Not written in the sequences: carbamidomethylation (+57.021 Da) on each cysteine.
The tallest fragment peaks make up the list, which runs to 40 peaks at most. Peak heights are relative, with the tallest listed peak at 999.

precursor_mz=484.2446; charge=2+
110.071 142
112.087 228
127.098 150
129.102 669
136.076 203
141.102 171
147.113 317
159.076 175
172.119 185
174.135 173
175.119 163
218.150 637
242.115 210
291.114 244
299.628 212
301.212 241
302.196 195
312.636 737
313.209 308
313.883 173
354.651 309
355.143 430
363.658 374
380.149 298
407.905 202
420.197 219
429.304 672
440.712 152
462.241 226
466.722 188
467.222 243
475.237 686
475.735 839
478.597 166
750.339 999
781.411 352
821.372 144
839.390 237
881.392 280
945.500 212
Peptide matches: not identified

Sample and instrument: The sample under study is from Homo sapiens. Sample details: material: laser-microdissected glomeruli from FFPE kidney allograft biopsy. Proteins were proteolysed with trypsin. Run on Orbitrap Fusion Lumos.